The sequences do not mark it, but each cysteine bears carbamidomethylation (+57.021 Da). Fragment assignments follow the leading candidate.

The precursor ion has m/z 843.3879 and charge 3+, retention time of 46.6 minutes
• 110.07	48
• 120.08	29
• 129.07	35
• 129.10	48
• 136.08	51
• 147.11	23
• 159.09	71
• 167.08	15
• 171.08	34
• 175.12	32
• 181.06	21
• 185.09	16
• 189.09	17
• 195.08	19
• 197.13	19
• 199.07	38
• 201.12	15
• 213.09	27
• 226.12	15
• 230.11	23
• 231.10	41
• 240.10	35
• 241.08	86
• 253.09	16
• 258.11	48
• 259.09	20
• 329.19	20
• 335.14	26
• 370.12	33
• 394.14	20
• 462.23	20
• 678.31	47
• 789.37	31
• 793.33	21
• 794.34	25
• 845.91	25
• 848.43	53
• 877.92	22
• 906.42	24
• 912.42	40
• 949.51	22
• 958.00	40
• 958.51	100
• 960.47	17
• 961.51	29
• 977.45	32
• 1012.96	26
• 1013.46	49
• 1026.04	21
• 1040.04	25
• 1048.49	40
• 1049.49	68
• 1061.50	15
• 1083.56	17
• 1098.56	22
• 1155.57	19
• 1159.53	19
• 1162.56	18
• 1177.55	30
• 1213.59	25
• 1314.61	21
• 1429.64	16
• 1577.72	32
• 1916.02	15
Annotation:
immonium H: 110.07
immonium F: 120.08
immonium Y: 136.08
immonium W: 159.09
y1: 175.12
a2: 230.11
b2-H2O: 240.10
b2-NH3: 241.08
b2: 258.11
y3-CH4SO: 329.19
y8-CH4SO: 848.43
y15++: 877.92
y8: 912.42
y9-CH4SO: 961.51
y10-CH4SO: 1098.56
y11-CH4SO: 1213.59
Proposed sequence: EQWTTQISNYDHLGSIFDAM[Oxidation]R
ID confidence: 0.90
Chemical formula: C110H162N30O37S
Theoretical neutral mass: 2527.1438 Da
Explained intensity: 32%
Bond coverage: 4 of 20
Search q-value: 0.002
Precursor neutral mass: 2527.142 Da

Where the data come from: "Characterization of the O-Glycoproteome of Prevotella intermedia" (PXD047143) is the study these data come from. This sample is of Prevotella intermedia ATCC 25611 = DSM 20706 origin. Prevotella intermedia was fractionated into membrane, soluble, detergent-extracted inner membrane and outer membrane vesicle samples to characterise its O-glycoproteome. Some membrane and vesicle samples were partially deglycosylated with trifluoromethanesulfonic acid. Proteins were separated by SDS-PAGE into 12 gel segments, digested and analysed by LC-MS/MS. Sample conditions: strain: ATCC 25611. The protease here was trypsin. For these measurements the instrument was Orbitrap Fusion Lumos.